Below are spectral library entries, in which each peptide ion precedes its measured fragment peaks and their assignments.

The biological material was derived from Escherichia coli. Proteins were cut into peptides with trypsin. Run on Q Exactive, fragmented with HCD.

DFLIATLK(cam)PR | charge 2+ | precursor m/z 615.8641
<pre>
> Mz:86.097, abundance:83, id:imm(L/I)
> Mz:96.295, abundance:6
> Mz:101.071, abundance:8
> Mz:102.055, abundance:6
> Mz:110.071, abundance:21
> Mz:112.087, abundance:3, id:imm(R-NH3)
> Mz:120.081, abundance:31, id:imm(F)
> Mz:124.039, abundance:7
> Mz:127.086, abundance:4
> Mz:129.102, abundance:20
> Mz:130.065, abundance:4
> Mz:130.086, abundance:8
> Mz:136.076, abundance:20
> Mz:141.102, abundance:5
> Mz:143.118, abundance:4
> Mz:147.113, abundance:11
> Mz:155.082, abundance:3
> Mz:157.134, abundance:4, id:internal-IA-CO
> Mz:159.092, abundance:3
> Mz:167.093, abundance:7
> Mz:169.097, abundance:7
> Mz:173.128, abundance:3
> Mz:175.087, abundance:4
> Mz:175.119, abundance:21, id:y1+
> Mz:183.112, abundance:6
> Mz:185.129, abundance:4, id:internal-IA
> Mz:186.123, abundance:15
> Mz:195.088, abundance:6
> Mz:199.180, abundance:14, id:internal-LI-CO
> Mz:201.123, abundance:8
> Mz:204.134, abundance:5
> Mz:227.175, abundance:7, id:internal-LI
> Mz:228.134, abundance:4
> Mz:233.165, abundance:3, id:internal-FL-CO
> Mz:235.107, abundance:90, id:a2+
> Mz:255.146, abundance:4, id:y2-NH3+
> Mz:261.158, abundance:4, id:internal-FL
> Mz:263.102, abundance:100, id:b2+
> Mz:268.165, abundance:4
> Mz:272.171, abundance:18, id:y2+
> Mz:274.119, abundance:5
> Mz:282.181, abundance:4
> Mz:297.672, abundance:3
> Mz:301.188, abundance:3
> Mz:302.114, abundance:3
> Mz:305.182, abundance:4
> Mz:331.163, abundance:3
> Mz:371.730, abundance:3, id:y6++
> Mz:376.186, abundance:32, id:b3+
> Mz:425.724, abundance:6
> Mz:457.287, abundance:10, id:y3+
> Mz:472.775, abundance:3
> Mz:474.250, abundance:3
> Mz:570.371, abundance:12, id:y4+
> Mz:671.419, abundance:30, id:y5+
> Mz:694.394, abundance:4
> Mz:724.447, abundance:6, id:y6-H2O+
> Mz:725.439, abundance:3
> Mz:735.417, abundance:3
> Mz:742.456, abundance:81, id:y6+
> Mz:760.418, abundance:3
> Mz:850.449, abundance:3
> Mz:855.541, abundance:36, id:y7+
> Mz:968.628, abundance:8, id:y8+
</pre>
Confidence in the match: 0.90